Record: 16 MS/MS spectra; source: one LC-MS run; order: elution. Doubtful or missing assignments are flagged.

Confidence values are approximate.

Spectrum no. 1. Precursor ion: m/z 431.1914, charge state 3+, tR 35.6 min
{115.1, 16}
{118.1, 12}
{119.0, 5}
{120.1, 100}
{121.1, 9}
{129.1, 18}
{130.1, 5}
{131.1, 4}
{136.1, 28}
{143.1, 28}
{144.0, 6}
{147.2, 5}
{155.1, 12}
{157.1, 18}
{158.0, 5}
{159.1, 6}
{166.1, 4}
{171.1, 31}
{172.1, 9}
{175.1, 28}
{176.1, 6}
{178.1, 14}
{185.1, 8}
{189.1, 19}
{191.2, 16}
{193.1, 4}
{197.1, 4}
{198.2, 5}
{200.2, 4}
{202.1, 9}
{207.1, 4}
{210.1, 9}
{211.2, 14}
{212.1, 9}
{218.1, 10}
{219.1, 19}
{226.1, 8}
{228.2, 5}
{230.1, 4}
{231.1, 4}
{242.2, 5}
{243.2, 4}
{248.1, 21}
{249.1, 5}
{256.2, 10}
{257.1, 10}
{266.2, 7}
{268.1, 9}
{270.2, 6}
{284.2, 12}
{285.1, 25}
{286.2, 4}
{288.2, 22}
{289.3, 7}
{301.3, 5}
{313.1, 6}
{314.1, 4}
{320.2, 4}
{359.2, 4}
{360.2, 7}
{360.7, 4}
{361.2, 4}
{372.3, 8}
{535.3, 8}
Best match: RNHPPESC(cam)GHT
ID confidence: 45%
Annotation: y1 = 120.1 | y2 = 257.1 | b2^2 = 136.1 | a1 or y2^2 = 129.1

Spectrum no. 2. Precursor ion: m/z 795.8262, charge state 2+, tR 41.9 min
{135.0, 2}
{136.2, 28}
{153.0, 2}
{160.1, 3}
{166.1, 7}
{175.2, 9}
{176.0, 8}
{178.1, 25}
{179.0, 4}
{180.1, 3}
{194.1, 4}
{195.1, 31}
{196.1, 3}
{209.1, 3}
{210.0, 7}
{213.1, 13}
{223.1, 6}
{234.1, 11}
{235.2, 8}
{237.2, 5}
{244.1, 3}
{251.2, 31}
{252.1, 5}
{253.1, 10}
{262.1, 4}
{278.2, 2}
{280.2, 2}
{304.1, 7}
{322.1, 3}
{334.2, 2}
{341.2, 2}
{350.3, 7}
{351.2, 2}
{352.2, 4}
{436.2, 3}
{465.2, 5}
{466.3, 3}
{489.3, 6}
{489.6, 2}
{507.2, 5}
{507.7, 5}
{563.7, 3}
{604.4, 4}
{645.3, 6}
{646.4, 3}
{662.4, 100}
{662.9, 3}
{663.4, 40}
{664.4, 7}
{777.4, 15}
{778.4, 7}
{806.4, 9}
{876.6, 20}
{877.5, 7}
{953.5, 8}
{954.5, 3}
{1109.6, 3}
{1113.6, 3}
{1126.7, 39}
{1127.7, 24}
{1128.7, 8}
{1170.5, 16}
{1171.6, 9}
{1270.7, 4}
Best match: GTYVGC(cam)FSDDGQER
ID confidence: 90%
Annotation: y1 = 175.2 | y4 = 489.3 | y5 = 604.4 | y7 = 806.4 | y8 = 953.5 | y9 = 1113.6 | y10 = 1170.5 | b3 = 322.1 | b12-NH3 = 1270.7 | imm(Y) = 136.2 | y8 isotope = 954.5 | y10 isotope = 1171.6

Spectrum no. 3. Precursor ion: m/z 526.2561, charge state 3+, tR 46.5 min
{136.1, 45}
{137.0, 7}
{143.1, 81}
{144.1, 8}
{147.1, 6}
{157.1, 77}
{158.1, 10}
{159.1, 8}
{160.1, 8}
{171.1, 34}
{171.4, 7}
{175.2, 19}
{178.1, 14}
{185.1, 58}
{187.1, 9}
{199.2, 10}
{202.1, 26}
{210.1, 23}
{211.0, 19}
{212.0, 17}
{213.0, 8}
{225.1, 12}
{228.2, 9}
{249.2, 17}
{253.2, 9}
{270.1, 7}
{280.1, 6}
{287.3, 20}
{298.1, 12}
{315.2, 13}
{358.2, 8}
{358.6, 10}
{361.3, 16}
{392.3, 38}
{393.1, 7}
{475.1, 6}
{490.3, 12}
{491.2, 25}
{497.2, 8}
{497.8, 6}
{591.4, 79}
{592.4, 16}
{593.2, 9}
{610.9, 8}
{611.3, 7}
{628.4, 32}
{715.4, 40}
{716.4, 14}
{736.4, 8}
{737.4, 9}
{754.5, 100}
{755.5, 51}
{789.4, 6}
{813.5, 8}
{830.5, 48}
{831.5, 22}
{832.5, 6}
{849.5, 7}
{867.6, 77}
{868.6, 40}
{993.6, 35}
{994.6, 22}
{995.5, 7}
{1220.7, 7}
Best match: GLVSGGLYDSHVGC(cam)R
ID confidence: 99%
Annotation: y1 = 175.2 | y3 = 392.3 | y4 = 491.2 | y5 = 628.4 | y6 = 715.4 | y6^2 = 358.2 | y7 = 830.5 | y8 = 993.6 | y8^2 = 497.2 | y11 = 1220.7 | y11^2 = 610.9 | b2 = 171.1 | b3 = 270.1 | y1-H2O = 157.1 | a2 = 143.1 | imm(Y) = 136.1 | y3 isotope = 393.1 | y6 isotope = 716.4 | y7 isotope = 831.5 | y8 isotope = 994.6

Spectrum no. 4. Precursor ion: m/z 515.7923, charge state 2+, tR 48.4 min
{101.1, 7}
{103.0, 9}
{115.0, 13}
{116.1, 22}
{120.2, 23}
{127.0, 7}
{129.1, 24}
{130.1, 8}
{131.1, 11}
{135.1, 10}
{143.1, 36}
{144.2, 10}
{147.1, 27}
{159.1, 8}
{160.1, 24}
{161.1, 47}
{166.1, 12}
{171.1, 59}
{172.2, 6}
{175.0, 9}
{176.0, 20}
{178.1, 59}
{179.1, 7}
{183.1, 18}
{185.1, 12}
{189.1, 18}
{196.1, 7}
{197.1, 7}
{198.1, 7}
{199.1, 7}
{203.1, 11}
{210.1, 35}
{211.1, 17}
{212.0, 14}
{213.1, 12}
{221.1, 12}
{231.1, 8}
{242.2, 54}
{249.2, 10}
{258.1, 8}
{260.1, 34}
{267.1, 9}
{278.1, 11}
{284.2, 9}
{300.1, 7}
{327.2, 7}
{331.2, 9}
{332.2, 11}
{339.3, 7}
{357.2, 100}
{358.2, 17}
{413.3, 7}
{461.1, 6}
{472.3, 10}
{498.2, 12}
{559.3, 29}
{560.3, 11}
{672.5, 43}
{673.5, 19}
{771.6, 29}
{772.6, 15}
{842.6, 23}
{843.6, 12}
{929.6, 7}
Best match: TSAVLSDPLK
ID confidence: 99%
Annotation: y1 = 147.1 | y3 = 357.2 | y6 = 672.5 | y7 = 771.6 | y8 = 842.6 | y9 = 929.6 | b2 = 189.1 | y1-H2O = 129.1 | y3-H2O = 339.3 | b2-H2O = 171.1 | a2 = 161.1 | a4 = 331.2 | b3-H2O or y2-H2O = 242.2 | b3 or y2 = 260.1 | y4 or b5 = 472.3 | y5 or b6 = 559.3 | y3 isotope = 358.2 | y6 isotope = 673.5 | y7 isotope = 772.6 | y8 isotope = 843.6

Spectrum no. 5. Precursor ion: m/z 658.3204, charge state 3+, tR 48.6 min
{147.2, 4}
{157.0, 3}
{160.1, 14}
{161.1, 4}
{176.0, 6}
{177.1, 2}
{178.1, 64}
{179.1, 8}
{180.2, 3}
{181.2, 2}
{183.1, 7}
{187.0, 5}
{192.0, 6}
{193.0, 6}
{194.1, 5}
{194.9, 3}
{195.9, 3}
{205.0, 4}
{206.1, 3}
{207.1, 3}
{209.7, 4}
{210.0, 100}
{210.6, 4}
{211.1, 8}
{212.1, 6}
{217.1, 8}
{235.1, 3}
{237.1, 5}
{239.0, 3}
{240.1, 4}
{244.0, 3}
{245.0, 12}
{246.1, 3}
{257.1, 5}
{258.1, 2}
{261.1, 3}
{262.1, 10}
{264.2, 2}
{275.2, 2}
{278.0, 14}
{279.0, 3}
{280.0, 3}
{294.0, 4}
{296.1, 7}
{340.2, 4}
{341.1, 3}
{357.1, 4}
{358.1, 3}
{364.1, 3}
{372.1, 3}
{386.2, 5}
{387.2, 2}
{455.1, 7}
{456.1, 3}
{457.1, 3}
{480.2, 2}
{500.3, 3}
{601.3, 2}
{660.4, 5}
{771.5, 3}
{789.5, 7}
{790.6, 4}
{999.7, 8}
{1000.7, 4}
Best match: DEIDQQSSAPLEGSLQQK
ID confidence: 90%
Annotation: y1 = 147.2 | y2 = 275.2 | y6 = 660.4 | y7 = 789.5 | y9 = 999.7 | y9^2 = 500.3 | b2 = 245.0 | b5 = 601.3 | b3-H2O = 340.2 | a2 = 217.1 | y7 isotope = 790.6 | y9 isotope = 1000.7

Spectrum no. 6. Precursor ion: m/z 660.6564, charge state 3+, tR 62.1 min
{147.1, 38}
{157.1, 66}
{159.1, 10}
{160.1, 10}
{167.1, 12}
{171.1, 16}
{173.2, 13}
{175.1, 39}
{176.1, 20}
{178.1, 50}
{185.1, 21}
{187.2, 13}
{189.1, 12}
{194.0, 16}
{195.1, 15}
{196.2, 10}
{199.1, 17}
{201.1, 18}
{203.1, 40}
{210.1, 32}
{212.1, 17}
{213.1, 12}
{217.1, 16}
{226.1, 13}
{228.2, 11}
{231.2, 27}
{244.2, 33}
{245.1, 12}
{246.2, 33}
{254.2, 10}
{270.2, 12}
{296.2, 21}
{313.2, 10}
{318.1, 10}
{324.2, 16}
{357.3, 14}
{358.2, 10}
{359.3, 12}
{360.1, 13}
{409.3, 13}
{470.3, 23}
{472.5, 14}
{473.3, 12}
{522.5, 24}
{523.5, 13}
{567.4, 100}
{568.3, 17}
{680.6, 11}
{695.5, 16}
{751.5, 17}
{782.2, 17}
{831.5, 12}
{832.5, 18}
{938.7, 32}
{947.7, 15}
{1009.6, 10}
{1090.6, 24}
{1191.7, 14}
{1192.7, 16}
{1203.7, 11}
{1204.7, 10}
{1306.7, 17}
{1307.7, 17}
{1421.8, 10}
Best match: SDDTSNRPYLDEDLLVK
ID confidence: 99%
Annotation: y1 = 147.1 | y2 = 246.2 | y3 = 359.3 | y4 = 472.5 | y7 = 831.5 | b2 = 203.1 | b3 = 318.1 | b4^2 = 210.1 | y2-H2O = 228.2 | b2-H2O = 185.1 | a2 = 175.1

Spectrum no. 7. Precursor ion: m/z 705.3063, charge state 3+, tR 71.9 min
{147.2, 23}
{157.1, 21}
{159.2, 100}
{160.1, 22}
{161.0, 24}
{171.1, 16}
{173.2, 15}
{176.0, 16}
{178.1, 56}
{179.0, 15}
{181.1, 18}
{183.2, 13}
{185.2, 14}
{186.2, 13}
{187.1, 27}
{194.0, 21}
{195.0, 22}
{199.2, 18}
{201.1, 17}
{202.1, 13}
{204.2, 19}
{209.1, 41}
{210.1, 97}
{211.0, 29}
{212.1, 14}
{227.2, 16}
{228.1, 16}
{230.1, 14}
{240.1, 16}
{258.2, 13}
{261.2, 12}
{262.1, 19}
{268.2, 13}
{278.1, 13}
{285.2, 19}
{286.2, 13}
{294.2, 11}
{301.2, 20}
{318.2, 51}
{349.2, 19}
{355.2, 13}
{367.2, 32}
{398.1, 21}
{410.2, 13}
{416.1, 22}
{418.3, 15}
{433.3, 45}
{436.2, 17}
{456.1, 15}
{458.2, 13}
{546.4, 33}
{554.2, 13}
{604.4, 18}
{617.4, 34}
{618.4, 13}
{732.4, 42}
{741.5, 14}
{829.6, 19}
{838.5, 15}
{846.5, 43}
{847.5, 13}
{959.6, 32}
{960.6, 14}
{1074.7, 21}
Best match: (pyro)-QPGTSGNDNWDLNDALDGGGK
ID confidence: 99%
Annotation: y1 = 147.2 | y2 = 204.2 | y3 = 261.2 | y4 = 318.2 | y5 = 433.3 | y6 = 546.4 | y7 = 617.4 | y8 = 732.4 | y9 = 846.5 | y10 = 959.6 | y11 = 1074.7 | b2 = 209.1 | b4 = 367.2 | y4-NH3 = 301.2 | b5-H2O = 436.2 | imm(W) = 159.2 | y7 isotope = 618.4 | y9 isotope = 847.5 | y10 isotope = 960.6

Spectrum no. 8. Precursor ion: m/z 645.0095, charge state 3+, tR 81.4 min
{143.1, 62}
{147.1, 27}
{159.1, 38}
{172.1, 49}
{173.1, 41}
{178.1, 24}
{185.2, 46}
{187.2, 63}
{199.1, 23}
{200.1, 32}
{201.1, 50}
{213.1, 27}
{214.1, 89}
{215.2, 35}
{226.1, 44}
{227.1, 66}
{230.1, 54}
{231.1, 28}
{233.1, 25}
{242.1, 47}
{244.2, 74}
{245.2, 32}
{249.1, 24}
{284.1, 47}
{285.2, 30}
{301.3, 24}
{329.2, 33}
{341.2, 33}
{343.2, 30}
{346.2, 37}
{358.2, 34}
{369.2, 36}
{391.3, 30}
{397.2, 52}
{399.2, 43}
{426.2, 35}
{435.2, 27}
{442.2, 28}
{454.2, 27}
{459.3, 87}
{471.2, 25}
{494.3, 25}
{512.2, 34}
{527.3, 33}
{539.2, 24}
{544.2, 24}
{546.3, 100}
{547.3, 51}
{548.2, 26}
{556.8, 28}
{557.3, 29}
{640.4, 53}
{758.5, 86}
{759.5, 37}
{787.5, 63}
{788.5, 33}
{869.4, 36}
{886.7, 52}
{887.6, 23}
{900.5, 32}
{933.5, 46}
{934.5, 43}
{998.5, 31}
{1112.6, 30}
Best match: AAAVSSGFDGAIQLVSLNGR
ID confidence: 90%
Annotation: y3 = 346.2 | y4 = 459.3 | y5 = 546.3 | y7 = 758.5 | b2 = 143.1 | b3 = 214.1 | b7 = 544.2 | y4-NH3 = 442.2 | y7 isotope = 759.5

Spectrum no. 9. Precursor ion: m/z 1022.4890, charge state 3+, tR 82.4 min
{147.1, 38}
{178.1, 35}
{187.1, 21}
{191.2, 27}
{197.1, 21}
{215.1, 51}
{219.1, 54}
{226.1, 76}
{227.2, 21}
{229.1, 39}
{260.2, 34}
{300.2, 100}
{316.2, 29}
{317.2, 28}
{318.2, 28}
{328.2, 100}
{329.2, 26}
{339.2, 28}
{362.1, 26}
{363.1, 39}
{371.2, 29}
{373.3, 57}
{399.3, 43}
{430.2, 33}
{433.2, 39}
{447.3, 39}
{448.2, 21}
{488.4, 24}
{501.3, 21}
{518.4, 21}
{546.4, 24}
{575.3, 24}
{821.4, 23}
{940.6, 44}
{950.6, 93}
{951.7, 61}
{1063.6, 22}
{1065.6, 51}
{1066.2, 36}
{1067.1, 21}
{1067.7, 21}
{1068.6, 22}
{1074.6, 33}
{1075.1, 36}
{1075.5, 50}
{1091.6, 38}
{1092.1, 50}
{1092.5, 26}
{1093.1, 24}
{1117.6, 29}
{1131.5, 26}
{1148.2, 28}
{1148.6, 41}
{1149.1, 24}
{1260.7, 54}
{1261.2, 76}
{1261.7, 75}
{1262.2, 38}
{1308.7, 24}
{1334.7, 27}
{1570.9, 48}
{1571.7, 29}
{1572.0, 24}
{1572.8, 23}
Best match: VDIAFPQLGLC(cam)RDQC(cam)QVDSQC(cam)SDLLK
ID confidence: 99%
Annotation: y1 = 147.1 | y2 = 260.2 | y3 = 373.3 | y4 = 488.4 | y5 = 575.3 | y8 = 950.6 | y9 = 1065.6 | y18^2 = 1091.6 | y19^2 = 1148.2 | y21^2 = 1260.7 | b2 = 215.1 | b3 = 328.2 | b4 = 399.3 | b5 = 546.4 | b2-H2O = 197.1 | a2 = 187.1 | a3 = 300.2 | a4 = 371.2 | a5 = 518.4

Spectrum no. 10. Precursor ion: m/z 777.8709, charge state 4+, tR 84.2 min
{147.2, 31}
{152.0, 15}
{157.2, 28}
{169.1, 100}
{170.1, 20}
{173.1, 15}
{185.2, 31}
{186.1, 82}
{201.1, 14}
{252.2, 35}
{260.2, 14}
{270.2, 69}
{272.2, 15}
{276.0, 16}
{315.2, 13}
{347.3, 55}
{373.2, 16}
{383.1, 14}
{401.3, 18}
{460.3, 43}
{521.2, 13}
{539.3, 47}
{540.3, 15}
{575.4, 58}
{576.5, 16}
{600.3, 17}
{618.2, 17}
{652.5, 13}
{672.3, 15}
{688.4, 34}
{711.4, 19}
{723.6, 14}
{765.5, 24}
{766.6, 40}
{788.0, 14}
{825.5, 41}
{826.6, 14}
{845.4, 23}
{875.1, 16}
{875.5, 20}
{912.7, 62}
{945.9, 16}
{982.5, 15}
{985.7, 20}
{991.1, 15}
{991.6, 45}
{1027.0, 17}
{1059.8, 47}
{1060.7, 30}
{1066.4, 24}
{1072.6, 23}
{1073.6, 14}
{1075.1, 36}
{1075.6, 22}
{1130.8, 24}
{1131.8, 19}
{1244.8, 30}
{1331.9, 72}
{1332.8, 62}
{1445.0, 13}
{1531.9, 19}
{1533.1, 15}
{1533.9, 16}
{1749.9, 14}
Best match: (ac)-ASNQSSPSTEEQASSEIDDLFLSLQVQR
ID confidence: 60%
Annotation: y2^2 = 152.0 | y15 = 1749.9 | y15^2 = 875.5 | b2 = 201.1 | b3 = 315.2 | b15 = 1533.9 | b18^2 = 945.9 | b20^2 = 1059.8 | y1-H2O = 157.2 | b6-NH3 = 600.3 | a2 = 173.1

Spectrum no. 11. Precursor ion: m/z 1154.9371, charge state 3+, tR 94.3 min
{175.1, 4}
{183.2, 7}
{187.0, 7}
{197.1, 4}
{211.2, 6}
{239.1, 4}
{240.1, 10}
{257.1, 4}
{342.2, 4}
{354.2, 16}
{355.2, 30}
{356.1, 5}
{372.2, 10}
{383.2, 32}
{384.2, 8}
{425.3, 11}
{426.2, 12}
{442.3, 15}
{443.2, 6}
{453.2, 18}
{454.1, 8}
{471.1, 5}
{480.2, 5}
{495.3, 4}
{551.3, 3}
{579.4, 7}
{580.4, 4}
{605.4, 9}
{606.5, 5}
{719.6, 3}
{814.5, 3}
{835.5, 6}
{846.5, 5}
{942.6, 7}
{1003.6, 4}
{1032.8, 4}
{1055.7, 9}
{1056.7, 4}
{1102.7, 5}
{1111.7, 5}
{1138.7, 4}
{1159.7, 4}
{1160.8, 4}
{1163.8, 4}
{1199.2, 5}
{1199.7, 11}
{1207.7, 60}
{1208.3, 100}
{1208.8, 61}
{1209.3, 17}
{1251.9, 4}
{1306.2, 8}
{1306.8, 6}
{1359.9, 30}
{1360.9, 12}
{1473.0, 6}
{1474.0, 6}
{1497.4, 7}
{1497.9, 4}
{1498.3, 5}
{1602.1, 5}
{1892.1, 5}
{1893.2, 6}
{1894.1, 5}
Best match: QQDVPLGDPVPPSQLGPHQLPVMWQLYPGLR
ID confidence: 90%
Annotation: y1 = 175.1 | y4 = 442.3 | y5 = 605.4 | y7 = 846.5 | y9 = 1163.8 | y11 = 1359.9 | y12 = 1473.0 | y16 = 1892.1 | y21^2 = 1207.7 | b2 = 257.1 | b3 = 372.2 | b4 = 471.1 | y4-NH3 = 425.3 | b2-H2O = 239.1 | b2-NH3 = 240.1 | b3-H2O = 354.2 | b3-NH3 = 355.2 | b4-H2O = 453.2 | b5-NH3 = 551.3 | b8-H2O = 835.5 | b3-NH3 isotope = 356.1 | y4 isotope = 443.2 | y5 isotope = 606.5 | y11 isotope = 1360.9 | y12 isotope = 1474.0 | y16 isotope = 1893.2

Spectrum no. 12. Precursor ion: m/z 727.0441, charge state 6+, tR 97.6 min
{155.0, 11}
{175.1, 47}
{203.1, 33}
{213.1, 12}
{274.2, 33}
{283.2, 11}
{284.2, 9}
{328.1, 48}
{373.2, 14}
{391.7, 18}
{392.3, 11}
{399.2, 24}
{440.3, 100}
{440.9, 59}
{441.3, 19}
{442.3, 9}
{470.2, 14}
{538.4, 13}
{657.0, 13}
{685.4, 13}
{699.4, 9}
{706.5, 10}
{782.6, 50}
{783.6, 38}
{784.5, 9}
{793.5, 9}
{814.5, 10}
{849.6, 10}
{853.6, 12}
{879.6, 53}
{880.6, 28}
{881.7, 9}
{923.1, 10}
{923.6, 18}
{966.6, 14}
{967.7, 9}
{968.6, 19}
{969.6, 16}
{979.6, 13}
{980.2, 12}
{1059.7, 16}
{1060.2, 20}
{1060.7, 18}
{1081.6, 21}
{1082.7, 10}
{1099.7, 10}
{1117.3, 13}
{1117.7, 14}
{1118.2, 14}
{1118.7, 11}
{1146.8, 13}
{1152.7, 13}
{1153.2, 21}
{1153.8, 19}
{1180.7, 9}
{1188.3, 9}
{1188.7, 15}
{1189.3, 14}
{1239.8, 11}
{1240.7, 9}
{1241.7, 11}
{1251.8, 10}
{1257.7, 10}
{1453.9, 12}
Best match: AMAVLTDHPYASLTLPDDAAADC(cam)LFLRPGQPGLPPFLLHR
ID confidence: 90%
Annotation: y1 = 175.1 | y4 = 538.4 | y5 = 685.4 | y6 = 782.6 | y7 = 879.6 | y7^2 = 440.3 | y10 = 1146.8 | y15^2 = 849.6 | y16^2 = 923.1 | y17^2 = 979.6 | y18^2 = 1059.7 | y20^2 = 1152.7 | y21^2 = 1188.3 | b2 = 203.1 | b3 = 274.2 | b4 = 373.2 | b10 = 1099.7 | b14-H2O = 1453.9 | y7 isotope = 880.6

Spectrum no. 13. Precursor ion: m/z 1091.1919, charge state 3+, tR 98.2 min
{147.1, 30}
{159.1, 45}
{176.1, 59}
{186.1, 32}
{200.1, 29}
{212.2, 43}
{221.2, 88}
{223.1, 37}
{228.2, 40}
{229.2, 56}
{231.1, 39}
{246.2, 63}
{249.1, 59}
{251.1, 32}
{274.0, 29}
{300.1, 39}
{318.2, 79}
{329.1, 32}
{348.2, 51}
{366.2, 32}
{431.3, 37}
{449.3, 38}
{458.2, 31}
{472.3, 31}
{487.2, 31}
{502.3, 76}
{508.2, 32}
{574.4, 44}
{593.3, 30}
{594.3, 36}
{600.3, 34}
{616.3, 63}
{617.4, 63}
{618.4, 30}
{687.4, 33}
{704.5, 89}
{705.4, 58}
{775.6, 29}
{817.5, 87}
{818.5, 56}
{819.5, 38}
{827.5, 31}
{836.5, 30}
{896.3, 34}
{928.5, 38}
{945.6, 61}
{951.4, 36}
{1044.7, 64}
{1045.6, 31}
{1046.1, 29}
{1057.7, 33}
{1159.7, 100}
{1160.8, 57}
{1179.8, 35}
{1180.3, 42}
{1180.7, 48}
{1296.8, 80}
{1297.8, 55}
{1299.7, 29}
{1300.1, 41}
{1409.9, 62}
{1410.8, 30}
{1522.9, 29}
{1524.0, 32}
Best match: FTSASYQEGGNFISEMIIHDVQLSDAGQVK
ID confidence: 99%
Annotation: y1 = 147.1 | y2 = 246.2 | y4 = 431.3 | y5 = 502.3 | y7 = 704.5 | y8 = 817.5 | y9 = 945.6 | y10 = 1044.7 | y11 = 1159.7 | y12 = 1296.8 | y13 = 1409.9 | y14 = 1522.9 | y15^2 = 827.5 | y22^2 = 1179.8 | b2 = 249.1 | y2-H2O = 228.2 | a2 = 221.2 | y8 isotope = 818.5 | y10 isotope = 1045.6 | y11 isotope = 1160.8 | y12 isotope = 1297.8 | y13 isotope = 1410.8 | y14 isotope = 1524.0

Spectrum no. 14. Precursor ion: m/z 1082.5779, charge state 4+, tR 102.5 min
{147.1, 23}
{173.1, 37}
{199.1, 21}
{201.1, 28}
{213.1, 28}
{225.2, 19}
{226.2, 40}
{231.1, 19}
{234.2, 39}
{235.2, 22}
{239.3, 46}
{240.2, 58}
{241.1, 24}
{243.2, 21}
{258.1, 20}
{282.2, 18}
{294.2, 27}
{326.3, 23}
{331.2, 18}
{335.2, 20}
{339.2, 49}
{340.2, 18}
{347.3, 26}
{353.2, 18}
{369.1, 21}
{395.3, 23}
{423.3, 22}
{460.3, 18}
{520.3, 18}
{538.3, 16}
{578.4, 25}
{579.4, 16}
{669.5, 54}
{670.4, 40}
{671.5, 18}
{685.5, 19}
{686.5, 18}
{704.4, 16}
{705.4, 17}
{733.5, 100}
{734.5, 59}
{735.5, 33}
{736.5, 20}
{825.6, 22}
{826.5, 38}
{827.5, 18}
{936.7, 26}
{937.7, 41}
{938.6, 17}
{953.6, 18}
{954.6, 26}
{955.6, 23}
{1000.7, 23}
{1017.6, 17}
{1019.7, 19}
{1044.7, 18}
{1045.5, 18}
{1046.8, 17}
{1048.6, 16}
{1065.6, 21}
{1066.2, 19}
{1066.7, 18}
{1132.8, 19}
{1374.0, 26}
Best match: LLSHSLLVTLAC(cam)HHPSDFTPAVHASLDKFLANVSTVLTSK
ID confidence: 90%
Annotation: y1 = 147.1 | y2 = 234.2 | y3 = 335.2 | y10 = 1019.7 | y11 = 1132.8 | y13^2 = 704.4 | y21^3 = 733.5 | b4^2 = 226.2 | b5 = 538.3 | b6^2 = 326.3 | b19^2 = 1065.6 | b5-H2O = 520.3 | a2 = 199.1 | a4 or b8-H2O^2 = 423.3

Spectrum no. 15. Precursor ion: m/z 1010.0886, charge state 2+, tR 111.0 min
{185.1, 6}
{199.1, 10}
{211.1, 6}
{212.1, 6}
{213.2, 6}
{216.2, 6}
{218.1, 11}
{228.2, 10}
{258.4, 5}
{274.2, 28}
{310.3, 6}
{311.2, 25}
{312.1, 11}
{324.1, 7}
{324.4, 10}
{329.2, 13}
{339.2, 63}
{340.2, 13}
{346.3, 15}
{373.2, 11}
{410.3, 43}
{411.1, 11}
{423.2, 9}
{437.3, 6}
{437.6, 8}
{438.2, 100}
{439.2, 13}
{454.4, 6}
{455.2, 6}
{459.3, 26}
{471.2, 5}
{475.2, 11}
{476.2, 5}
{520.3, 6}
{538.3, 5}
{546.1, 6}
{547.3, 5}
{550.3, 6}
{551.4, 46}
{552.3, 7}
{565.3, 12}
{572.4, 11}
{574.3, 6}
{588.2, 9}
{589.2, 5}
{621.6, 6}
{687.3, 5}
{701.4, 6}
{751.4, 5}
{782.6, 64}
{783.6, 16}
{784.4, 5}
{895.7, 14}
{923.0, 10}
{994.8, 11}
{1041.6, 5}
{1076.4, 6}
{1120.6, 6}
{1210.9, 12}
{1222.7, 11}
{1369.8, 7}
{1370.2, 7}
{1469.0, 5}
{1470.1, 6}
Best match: (pyro)-QNLVLVC(cam)SQVLPLLLQAK
ID confidence: 99%
Annotation: y2 = 218.1 | y3 = 346.3 | y4 = 459.3 | y5 = 572.4 | y7 = 782.6 | y8 = 895.7 | y9 = 994.8 | y12 = 1369.8 | y13 = 1469.0 | b3 = 339.2 | b4 = 438.2 | b5 = 551.4 | y3-NH3 = 329.2 | a3 = 311.2 | a4 = 410.3 | b4 isotope = 439.2 | b5 isotope = 552.3 | y7 isotope = 783.6

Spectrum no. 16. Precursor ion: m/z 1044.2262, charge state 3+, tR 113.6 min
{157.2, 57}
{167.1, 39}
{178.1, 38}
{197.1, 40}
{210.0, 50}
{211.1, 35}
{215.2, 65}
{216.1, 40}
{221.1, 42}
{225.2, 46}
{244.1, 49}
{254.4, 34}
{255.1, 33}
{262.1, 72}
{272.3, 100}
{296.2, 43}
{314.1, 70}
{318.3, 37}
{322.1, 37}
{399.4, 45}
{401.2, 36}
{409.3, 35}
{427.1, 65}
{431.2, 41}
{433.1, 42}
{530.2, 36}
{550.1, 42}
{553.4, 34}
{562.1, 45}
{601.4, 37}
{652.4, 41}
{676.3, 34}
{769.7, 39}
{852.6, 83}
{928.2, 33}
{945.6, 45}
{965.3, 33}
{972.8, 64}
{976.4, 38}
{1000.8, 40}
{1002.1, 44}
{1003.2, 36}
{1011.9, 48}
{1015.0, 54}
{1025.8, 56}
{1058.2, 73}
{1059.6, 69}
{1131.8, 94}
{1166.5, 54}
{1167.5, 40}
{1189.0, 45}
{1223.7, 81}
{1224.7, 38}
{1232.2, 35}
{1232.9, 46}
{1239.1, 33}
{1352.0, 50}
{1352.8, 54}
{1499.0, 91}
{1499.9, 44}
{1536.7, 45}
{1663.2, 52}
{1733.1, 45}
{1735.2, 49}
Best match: ELPSEISIFLLGVAYFKGQWVTKFDSR
ID confidence: 90%
Annotation: y2 = 262.1 | y5 = 652.4 | y7 = 852.6 | y9 = 1166.5 | y10 = 1223.7 | y11 = 1352.0 | y12 = 1499.0 | y14 = 1733.1 | y18^2 = 1058.2 | y19^2 = 1131.8 | y23^2 = 1352.8 | y1-H2O = 157.2 | a2 = 215.2 | b4 or y7^2 = 427.1 | y9 isotope = 1167.5 | y10 isotope = 1224.7 | y12 isotope = 1499.9

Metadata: Digest: trypsin. Fragmentation was carried out by HCD. Fragments were measured at unit resolution, so match them within 0.5 m/z.